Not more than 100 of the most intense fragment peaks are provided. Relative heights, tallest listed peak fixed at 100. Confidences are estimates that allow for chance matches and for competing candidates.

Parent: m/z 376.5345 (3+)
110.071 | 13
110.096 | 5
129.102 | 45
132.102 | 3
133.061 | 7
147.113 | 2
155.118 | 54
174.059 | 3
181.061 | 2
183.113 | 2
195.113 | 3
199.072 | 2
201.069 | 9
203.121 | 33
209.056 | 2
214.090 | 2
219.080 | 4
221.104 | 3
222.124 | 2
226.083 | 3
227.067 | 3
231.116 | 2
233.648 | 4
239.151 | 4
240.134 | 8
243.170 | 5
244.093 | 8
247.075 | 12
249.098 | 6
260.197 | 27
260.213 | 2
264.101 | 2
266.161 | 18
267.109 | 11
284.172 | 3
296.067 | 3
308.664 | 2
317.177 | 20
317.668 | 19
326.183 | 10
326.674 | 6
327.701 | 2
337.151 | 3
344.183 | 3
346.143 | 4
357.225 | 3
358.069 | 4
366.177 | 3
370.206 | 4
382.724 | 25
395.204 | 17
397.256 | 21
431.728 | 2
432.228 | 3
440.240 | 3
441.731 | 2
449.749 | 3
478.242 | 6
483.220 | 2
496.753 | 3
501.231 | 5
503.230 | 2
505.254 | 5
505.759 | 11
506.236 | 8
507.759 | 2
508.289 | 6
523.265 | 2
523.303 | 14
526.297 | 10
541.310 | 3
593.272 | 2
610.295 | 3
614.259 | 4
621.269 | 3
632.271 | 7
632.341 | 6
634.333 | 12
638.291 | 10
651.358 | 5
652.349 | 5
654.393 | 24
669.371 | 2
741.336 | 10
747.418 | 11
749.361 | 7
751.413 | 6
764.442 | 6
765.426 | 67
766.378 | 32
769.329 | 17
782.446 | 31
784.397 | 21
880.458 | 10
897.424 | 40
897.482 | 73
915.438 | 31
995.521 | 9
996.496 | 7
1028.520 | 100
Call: VMDQKEHKL
Confidence in the match: 0.99
Mods: none | Chemical formula: C48H82N14O15S | Calculated mass: 1126.5805 Da | Precursor error: +1.1 ppm | Intensity explained: 53% | Bond coverage: 8 of 8 | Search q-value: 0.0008 | Precursor neutral mass: 1126.582 Da | Order taken from the database: none
Peak annotations: 110.071 Imm-H, 132.102 y1, 203.121 a2, 219.080 int(MD-CO), 231.116 b2, 243.170 y2-NH3, 244.093 int(DQ), 247.075 int(MD), 249.098 int(EH-H2O), 260.197 y2, 266.161 int(HK), 267.109 int(EH), 327.701 y5 2+, 346.143 b3, 366.177 b6 2+, 382.724 y6-H2O 2+, 395.204 int(KEH), 397.256 y3, 440.240 y7-H2O 2+, 501.231 int(DQKE), 503.230 int(MDQK), 505.759 y8-H2O 2+, 508.289 y4-H2O, 523.265 int(QKEH), 523.303 int(KEHK), 526.297 y4, 654.393 y5, 764.442 y6-H2O, 765.426 y6-NH3, 782.446 y6, 880.458 y7-NH3, 897.482 y7, 996.496 b8, 1028.520 y8

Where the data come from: Source species: Homo sapiens. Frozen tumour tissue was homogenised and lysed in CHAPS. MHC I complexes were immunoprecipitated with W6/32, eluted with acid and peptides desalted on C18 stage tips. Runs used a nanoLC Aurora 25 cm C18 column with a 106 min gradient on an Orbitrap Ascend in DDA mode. Enzyme: none (no digestion step). The instrument used was Orbitrap Ascend.